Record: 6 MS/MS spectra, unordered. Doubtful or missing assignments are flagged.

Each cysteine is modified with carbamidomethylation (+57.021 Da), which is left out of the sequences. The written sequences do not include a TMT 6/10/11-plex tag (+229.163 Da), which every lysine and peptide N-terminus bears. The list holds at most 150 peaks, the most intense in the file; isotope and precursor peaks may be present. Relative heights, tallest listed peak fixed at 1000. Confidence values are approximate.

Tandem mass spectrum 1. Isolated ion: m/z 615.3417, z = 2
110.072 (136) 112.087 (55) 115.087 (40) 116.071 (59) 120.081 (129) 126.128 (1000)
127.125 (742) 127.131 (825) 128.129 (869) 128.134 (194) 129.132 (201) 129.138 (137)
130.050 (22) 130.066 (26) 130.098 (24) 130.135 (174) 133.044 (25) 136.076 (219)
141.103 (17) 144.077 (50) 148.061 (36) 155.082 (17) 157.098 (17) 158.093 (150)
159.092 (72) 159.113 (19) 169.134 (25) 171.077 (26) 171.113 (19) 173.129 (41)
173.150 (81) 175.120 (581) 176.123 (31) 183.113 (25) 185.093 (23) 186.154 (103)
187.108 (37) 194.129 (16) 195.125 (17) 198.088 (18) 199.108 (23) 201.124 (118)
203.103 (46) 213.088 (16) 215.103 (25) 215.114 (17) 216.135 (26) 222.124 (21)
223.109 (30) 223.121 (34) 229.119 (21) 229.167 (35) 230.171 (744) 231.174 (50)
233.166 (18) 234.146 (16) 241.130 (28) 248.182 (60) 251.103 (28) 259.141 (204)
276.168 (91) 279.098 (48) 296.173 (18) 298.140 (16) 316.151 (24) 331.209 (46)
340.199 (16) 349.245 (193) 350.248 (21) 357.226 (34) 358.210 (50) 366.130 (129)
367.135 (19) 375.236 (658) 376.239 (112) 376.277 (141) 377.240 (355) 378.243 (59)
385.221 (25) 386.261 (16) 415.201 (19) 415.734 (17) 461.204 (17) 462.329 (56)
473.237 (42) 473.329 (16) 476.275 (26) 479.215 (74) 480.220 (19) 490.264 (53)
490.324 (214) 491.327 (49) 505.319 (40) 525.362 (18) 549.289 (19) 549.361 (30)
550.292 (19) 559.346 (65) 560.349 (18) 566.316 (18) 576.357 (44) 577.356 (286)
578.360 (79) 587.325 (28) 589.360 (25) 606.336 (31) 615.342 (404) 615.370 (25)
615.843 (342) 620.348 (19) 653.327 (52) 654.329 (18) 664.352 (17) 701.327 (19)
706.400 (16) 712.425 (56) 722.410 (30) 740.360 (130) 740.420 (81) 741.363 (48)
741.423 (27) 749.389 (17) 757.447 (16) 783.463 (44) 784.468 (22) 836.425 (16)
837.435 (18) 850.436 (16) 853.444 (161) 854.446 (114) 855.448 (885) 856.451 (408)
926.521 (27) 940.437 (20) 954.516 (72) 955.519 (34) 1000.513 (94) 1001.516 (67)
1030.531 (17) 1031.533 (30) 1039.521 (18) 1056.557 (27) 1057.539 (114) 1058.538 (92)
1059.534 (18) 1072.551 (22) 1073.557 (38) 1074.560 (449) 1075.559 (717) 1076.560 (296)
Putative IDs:
  FLSYN(+0.98)VTR	99%
Mass error: +2.7 ppm | Observed mass: 1228.669 Da
Fragment ions: 126.13 reporter, 855.45 b5, 128.13 reporter, 127.13 reporter, 230.17 intact tag, 127.13 reporter, 375.24 y3, 175.12 y1, 856.45 b5 iso1, 615.34 prec^2+, 377.24 b1, 615.84 prec^2+ iso1, 577.36 b3, 136.08 imm Y, 490.32 b2, 259.14 y2-NH3, 129.13 reporter, 128.13 reporter, 349.25 a1, 130.14 reporter, 853.44 y7, 158.09 y1-NH3, 129.14 reporter, 740.36 y6, 366.13 internal-SYN(+0.98), 120.08 imm F, 201.12 internal-LS, 854.45 y7 iso1, 376.24 y3 iso1, 276.17 y2, 740.42 b4, 578.36 b3 iso1, 479.22 internal-LSYN(+0.98), 954.52 b6, 559.35 b3-H2O, 378.24 b1 iso1, 712.43 a4, 462.33 a2, 112.09 imm R-NH3, 490.26 y4, 653.33 y5, 358.21 y3-NH3, 231.17 intact tag iso1, 491.33 b2 iso1, 741.36 y6 iso1, 279.10 internal-YN(+0.98), 473.24 y4-NH3, 173.13 internal-LS-CO, 187.11 internal-N(+0.98)V-CO, 357.23 y3-H2O, 955.52 b6 iso1, 176.12 y1 iso1, 606.34 prec-H2O^2+, 549.36 a3, 223.11 internal-SY-CO, 722.41 b4-H2O, 251.10 internal-SY, 926.52 a6, 741.42 b4 iso1, 183.11 internal-LS-H2O, 215.10 internal-N(+0.98)V, 316.15 internal-N(+0.98)VT, 350.25 a1 iso1, 367.14 internal-SYN(+0.98) iso1, 480.22 internal-LSYN(+0.98) iso1, 654.33 y5 iso1, 837.44 b5-H2O, 560.35 b3-H2O iso1, 836.43 y7-NH3, 298.14 internal-N(+0.98)VT-H2O

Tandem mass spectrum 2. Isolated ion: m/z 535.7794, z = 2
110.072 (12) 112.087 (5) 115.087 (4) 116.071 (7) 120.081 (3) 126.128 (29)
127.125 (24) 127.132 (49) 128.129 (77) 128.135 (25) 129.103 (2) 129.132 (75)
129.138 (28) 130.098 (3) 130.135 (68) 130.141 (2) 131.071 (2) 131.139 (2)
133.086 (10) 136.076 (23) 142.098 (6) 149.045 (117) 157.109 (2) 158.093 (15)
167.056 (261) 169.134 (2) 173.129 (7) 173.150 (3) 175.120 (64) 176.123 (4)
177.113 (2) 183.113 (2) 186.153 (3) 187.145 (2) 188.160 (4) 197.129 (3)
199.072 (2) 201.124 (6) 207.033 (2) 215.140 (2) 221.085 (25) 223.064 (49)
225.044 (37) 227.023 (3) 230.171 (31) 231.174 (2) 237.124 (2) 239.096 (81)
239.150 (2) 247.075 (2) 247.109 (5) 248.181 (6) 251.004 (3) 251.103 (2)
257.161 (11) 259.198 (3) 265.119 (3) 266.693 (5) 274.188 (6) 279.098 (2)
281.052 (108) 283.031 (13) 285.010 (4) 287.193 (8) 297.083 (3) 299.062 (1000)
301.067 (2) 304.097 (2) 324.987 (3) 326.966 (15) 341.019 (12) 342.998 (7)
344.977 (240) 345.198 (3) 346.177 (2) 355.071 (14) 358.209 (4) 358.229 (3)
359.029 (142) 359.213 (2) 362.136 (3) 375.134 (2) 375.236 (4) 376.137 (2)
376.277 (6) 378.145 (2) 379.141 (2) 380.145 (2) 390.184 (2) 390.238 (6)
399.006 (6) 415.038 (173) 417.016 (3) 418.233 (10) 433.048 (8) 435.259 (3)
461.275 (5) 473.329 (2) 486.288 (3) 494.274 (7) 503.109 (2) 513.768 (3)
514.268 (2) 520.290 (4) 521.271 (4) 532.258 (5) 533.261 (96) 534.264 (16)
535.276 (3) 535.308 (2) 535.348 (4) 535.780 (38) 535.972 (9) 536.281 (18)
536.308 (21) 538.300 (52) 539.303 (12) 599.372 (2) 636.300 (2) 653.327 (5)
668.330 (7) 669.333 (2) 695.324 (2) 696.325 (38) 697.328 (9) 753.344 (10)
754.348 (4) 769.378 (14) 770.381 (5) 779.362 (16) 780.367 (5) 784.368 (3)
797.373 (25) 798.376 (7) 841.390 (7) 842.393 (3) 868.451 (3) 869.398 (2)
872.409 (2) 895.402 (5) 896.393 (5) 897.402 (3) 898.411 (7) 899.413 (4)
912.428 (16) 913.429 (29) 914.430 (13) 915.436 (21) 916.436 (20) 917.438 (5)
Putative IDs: no reliable match
Observed mass: 1069.544 Da

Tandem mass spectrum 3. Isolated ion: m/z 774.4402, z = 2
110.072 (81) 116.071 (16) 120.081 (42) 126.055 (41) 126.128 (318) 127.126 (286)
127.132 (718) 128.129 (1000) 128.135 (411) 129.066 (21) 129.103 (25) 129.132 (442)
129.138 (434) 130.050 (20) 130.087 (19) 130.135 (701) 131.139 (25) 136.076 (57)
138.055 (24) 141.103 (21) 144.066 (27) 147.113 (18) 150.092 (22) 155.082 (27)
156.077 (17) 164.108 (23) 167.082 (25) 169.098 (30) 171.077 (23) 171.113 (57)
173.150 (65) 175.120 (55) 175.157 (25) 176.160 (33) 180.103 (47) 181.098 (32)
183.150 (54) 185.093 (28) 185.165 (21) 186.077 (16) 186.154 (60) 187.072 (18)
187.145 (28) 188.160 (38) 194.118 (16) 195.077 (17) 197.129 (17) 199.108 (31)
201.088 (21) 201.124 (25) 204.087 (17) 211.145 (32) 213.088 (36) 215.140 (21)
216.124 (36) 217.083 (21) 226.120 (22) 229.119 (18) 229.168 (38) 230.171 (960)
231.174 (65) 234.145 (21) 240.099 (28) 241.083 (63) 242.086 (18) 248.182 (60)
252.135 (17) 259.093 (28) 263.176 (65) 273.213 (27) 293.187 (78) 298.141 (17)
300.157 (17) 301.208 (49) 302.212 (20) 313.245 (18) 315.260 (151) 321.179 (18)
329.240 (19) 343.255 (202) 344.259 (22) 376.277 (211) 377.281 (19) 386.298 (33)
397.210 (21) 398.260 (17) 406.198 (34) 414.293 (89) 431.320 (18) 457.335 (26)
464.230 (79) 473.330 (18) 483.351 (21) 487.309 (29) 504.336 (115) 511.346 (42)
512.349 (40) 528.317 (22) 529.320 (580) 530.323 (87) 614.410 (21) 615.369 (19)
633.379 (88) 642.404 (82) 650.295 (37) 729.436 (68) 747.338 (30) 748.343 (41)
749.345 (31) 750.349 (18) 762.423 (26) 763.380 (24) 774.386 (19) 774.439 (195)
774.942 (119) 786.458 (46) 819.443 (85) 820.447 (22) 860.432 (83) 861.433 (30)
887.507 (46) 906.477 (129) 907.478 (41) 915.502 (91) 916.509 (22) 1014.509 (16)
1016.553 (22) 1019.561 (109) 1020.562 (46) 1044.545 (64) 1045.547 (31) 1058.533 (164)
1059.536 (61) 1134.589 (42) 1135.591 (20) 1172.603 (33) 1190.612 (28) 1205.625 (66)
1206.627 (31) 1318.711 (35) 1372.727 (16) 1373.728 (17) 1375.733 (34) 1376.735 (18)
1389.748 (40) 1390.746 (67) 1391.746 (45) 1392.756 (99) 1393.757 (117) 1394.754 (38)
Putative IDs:
  LAN(+0.98)ISGEEQK	99%
Mass error: +3.2 ppm | Observed mass: 1546.866 Da
Fragment ions: 128.13 reporter, 230.17 intact tag, 127.13 reporter, 130.14 reporter, 529.32 b3, 129.13 reporter, 129.14 reporter, 128.14 reporter, 126.13 reporter, 127.13 reporter, 376.28 y1, 343.26 b1, 774.44 prec^2+, 315.26 a1, 906.48 y6, 774.94 prec^2+ iso1, 504.34 y2, 1019.56 y7, 915.50 b7, 414.29 b2, 633.38 y3, 530.32 b3 iso1, 819.44 y5, 642.40 b4, 729.44 b5, 1205.63 y9, 231.17 intact tag iso1, 1044.55 b8, 887.51 a7, 786.46 b6, 1020.56 y7 iso1, 1134.59 y8, 907.48 y6 iso1, 1172.60 b9, 386.30 a2, 1045.55 b8 iso1, 1206.63 y9 iso1, 487.31 y2-NH3, 762.42 y4, 131.14 reporter, 820.45 y5 iso1, 1016.55 a8, 916.51 b7 iso1, 344.26 b1 iso1, 614.41 a4, 1135.59 y8 iso1, 377.28 y1 iso1, 615.37 y3-H2O, 300.16 internal-AN(+0.98)I

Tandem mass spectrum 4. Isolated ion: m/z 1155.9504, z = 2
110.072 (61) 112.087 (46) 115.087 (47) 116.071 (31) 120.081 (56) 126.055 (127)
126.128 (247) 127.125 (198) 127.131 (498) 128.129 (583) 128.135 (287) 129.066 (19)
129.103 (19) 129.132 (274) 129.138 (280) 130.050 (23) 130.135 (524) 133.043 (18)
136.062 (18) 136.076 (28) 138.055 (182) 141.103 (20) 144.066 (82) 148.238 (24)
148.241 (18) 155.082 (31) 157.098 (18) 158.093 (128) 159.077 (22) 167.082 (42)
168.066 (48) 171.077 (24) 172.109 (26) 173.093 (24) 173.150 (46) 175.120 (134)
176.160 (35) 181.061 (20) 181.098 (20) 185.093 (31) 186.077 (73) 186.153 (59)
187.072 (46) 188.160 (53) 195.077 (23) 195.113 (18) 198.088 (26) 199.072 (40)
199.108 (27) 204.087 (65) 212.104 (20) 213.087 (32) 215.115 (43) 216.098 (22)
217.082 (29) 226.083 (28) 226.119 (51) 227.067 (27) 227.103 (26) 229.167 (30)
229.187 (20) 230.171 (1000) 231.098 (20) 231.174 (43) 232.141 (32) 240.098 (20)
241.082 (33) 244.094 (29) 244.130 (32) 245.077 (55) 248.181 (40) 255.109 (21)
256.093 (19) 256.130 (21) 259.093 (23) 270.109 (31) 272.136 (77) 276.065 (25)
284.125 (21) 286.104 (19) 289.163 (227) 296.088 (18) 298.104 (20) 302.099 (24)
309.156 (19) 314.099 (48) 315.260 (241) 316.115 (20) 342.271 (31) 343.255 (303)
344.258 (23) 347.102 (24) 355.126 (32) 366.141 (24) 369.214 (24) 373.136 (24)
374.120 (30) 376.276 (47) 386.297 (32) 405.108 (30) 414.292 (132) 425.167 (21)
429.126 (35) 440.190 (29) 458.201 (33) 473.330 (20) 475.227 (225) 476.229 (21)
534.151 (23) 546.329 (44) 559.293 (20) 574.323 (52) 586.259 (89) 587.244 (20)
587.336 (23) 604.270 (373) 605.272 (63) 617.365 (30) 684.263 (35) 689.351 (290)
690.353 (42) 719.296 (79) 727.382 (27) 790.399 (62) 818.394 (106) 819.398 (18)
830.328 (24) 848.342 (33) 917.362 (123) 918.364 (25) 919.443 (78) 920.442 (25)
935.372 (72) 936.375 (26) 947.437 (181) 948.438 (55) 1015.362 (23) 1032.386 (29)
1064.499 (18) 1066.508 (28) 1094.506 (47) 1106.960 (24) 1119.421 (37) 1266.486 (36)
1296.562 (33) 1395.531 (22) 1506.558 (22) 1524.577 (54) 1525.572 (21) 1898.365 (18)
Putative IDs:
  IACDEEFSDS(+79.97)EDEGEGGR	95%
Mass error: +1.2 ppm | Observed mass: 2309.886 Da
Fragment ions: 230.17 intact tag, 128.13 reporter, 130.14 reporter, 127.13 reporter, 604.27 y6, 343.26 b1, 689.35 b4, 128.14 reporter, 129.14 reporter, 129.13 reporter, 126.13 reporter, 315.26 a1, 289.16 y3, 475.23 y5, 127.13 reporter, 947.44 b6, 175.12 y1, 414.29 b2, 158.09 y1-NH3, 917.36 y9-H3PO4, 818.39 b5, 586.26 y6-H2O, 719.30 y7, 919.44 a6, 272.14 y3-NH3, 605.27 y6 iso1, 790.40 a5, 120.08 imm F, 245.08 internal-DE, 948.44 b6 iso1, 1524.58 y14-H3PO4, 574.32 b3, 1094.51 b7, 112.09 imm R-NH3, 187.07 internal-EG, 546.33 a3, 215.12 y2-NH3, 231.17 intact tag iso1, 690.35 b4 iso1, 1119.42 y11-H3PO4, 1266.49 y12-H3PO4, 241.08 internal-EE-H2O, 1296.56 b9, 458.20 y5-NH3, 848.34 y8, 386.30 a2, 232.14 y2, 374.12 internal-DEE, 405.11 internal-CDE, 244.09 internal-GEG, 217.08 internal-DE-CO, 1032.39 y10-H3PO4, 1066.51 a7, 226.08 internal-GEG-H2O, 227.07 internal-DE-H2O, 918.36 y9-H3PO4 iso1, 920.44 a6 iso1, 276.07 internal-CD, 347.10 internal-ACD, 302.10 internal-DEG, 373.14 internal-EGEG, 1106.96 prec-H3PO4^2+, 830.33 y8-H2O, 259.09 internal-EE, 344.26 b1 iso1, 534.15 internal-CDEE, 1395.53 y13-H3PO4, 159.08 internal-EG-CO, 1525.57 y14-H3PO4 iso1, 476.23 y5 iso1, 231.10 internal-EE-CO, 298.10 internal-EGE-H2O, 316.12 internal-EGE, 587.24 y6-NH3, 819.40 b5 iso1, 133.04 imm C(cam)

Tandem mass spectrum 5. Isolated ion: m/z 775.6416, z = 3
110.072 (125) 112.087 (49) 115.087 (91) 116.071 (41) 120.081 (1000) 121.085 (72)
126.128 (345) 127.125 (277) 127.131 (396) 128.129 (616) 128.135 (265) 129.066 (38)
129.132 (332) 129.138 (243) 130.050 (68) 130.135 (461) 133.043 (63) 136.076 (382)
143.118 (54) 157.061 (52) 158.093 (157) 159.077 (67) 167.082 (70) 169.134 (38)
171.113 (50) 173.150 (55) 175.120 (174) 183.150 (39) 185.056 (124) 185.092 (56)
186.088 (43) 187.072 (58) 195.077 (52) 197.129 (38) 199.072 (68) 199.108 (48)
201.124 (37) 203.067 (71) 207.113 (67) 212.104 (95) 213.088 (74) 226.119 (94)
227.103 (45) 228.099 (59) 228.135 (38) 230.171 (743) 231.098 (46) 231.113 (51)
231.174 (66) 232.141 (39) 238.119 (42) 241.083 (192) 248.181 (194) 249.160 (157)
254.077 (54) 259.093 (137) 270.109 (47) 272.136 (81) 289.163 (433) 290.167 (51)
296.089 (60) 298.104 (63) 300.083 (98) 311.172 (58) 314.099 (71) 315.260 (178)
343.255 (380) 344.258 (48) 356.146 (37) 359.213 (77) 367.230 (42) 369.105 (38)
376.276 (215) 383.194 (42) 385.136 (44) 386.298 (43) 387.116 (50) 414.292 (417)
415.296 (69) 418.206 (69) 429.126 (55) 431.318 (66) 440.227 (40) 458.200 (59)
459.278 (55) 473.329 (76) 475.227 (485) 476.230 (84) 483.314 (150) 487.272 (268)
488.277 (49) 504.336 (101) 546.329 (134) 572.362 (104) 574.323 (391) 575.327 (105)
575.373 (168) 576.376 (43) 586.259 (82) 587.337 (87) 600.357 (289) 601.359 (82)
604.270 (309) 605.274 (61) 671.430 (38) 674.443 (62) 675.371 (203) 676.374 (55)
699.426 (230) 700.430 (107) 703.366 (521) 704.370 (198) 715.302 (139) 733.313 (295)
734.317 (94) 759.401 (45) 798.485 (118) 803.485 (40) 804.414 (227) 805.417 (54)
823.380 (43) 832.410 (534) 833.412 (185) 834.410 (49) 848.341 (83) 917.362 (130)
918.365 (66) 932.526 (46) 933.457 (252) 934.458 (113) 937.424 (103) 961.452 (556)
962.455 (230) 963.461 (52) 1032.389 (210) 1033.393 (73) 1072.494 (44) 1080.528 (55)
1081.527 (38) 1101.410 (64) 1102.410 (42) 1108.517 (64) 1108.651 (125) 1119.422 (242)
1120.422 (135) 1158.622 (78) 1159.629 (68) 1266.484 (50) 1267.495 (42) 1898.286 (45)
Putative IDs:
  IACEEEFSDS(+79.97)DEEGEGGR	98%
Mass error: +1.7 ppm | Observed mass: 2323.903 Da
Fragment ions: 120.08 imm F, 230.17 intact tag, 128.13 reporter, 961.45 b6, 832.41 b5, 703.37 b4, 475.23 y5, 130.14 reporter, 289.16 y3, 414.29 b2, 127.13 reporter, 574.32 b3, 343.26 b1, 126.13 reporter, 129.13 reporter, 604.27 y6, 733.31 y7, 127.13 reporter, 128.14 reporter, 933.46 a6, 129.14 reporter, 1119.42 y11-H3PO4, 962.46 b6 iso1, 804.41 a5, 1032.39 y10-H3PO4, 675.37 a4, 704.37 b4 iso1, 241.08 internal-EE-H2O, 833.41 b5 iso1, 315.26 a1, 175.12 y1, 158.09 y1-NH3, 715.30 y7-H2O, 259.09 internal-EE, 1120.42 y11-H3PO4 iso1, 546.33 a3, 917.36 y9-H3PO4, 185.06 internal-SD-H2O, 934.46 a6 iso1, 575.33 b3 iso1, 734.32 y7 iso1, 476.23 y5 iso1, 848.34 y8, 586.26 y6-H2O, 272.14 y3-NH3, 1033.39 y10-H3PO4 iso1, 121.09 imm F iso1, 203.07 internal-SD, 415.30 b2 iso1, 418.21 y4, 159.08 internal-EG-CO, 231.17 intact tag iso1, 918.37 y9-H3PO4 iso1, 1108.52 b7, 133.04 imm C(cam), 605.27 y6 iso1, 458.20 y5-NH3, 187.07 internal-EG, 676.37 a4 iso1, 1080.53 a7, 805.42 a5 iso1, 963.46 b6 iso2, 290.17 y3 iso1, 1266.48 y12-H3PO4, 112.09 imm R-NH3, 834.41 b5 iso2, 344.26 b1 iso1, 231.10 internal-EE-CO, 386.30 a2, 1267.50 y12-H3PO4 iso1, 238.12 y5^2+, 232.14 y2, 1081.53 a7 iso1

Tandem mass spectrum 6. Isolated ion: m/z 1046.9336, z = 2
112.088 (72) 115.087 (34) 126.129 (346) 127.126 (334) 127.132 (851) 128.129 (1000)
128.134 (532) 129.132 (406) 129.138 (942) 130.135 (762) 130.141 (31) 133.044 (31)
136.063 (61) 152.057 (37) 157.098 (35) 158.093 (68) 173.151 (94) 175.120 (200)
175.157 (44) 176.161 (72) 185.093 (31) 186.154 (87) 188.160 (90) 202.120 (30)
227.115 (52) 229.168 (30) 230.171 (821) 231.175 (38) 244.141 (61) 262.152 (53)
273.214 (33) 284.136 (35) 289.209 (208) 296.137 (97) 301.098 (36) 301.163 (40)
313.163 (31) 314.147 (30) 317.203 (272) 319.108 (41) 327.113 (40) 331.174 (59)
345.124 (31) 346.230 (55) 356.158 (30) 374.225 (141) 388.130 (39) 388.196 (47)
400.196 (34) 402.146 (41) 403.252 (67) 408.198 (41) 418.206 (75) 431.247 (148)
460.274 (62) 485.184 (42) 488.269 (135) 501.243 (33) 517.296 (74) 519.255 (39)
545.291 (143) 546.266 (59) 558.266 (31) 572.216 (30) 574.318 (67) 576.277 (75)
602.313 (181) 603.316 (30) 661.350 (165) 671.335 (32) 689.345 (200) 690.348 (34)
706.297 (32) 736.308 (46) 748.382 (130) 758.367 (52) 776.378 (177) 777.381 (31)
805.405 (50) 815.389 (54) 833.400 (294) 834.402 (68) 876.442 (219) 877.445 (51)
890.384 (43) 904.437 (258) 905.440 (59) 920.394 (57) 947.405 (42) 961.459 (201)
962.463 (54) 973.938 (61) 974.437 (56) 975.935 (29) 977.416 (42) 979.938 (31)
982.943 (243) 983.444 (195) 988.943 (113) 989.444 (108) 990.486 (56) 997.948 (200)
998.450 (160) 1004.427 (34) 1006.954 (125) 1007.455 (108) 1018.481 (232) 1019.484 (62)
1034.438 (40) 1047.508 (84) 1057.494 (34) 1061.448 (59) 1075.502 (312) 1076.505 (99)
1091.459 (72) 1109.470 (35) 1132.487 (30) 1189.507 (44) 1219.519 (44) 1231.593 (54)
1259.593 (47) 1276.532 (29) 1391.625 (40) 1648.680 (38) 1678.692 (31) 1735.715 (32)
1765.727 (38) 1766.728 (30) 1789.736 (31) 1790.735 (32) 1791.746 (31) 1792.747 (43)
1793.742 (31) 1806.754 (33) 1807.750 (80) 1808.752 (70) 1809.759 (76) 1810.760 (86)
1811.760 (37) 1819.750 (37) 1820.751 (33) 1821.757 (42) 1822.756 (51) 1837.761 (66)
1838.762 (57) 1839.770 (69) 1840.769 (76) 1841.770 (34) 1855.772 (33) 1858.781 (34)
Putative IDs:
  SGGGGGSSGAGGGPSCGTSSS(+79.97)R	50%
  SGGGGGSSGAGGGPSCGTSS(+79.97)SR	45%
Observed mass: 2091.853 Da
Fragment ions (top candidate): 128.13 reporter, 129.14 reporter, 127.13 reporter, 230.17 intact tag, 130.14 reporter, 128.13 reporter, 129.13 reporter, 126.13 reporter, 127.13 reporter, 1075.50 b13, 833.40 b9, 317.20 b1, 904.44 b10, 1018.48 b12, 876.44 a10, 289.21 a1, 961.46 b11, 689.35 b7, 175.12 y1, 997.95 prec-H3PO4^2+, 602.31 b6, 776.38 b8, 661.35 a7, 998.45 prec-H3PO4^2+ iso1, 431.25 b3, 545.29 b5, 374.23 b2, 488.27 b4, 748.38 a8, 1076.51 b13 iso1, 1047.51 a13, 418.21 y4-H3PO4, 576.28 y6-H3PO4, 517.30 a5, 1091.46 y12-H3PO4, 112.09 imm R-NH3, 158.09 y1-NH3, 834.40 b9 iso1, 574.32 a6, 403.25 a3, 460.27 a4, 1019.48 b12 iso1, 244.14 y2-H3PO4, 331.17 y3-H3PO4, 905.44 b10 iso1, 920.39 y9-H3PO4, 990.49 a12, 346.23 a2, 1231.59 a15, 815.39 b9-H2O, 962.46 b11 iso1, 758.37 b8-H2O, 877.45 a10 iso1, 805.41 a9, 1259.59 b15, 736.31 y7-H3PO4, 1219.52 y14-H3PO4, 977.42 y10-H3PO4, 319.11 internal-CGT, 402.15 internal-GPSC, 327.11 internal-PSC-H2O, 1034.44 y11-H3PO4, 519.26 y5-H3PO4, 231.18 intact tag iso1, 301.10 internal-CGT-H2O, 157.10 internal-PS-CO, 690.35 b7 iso1, 1057.49 b13-H2O, 671.34 b7-H2O, 133.04 imm C(cam), 345.12 internal-PSC, 185.09 internal-PS, 130.14 reporter, 777.38 b8 iso1, 1678.69 y21-H3PO4, 603.32 b6 iso1

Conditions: Sample source (organism): Mus musculus. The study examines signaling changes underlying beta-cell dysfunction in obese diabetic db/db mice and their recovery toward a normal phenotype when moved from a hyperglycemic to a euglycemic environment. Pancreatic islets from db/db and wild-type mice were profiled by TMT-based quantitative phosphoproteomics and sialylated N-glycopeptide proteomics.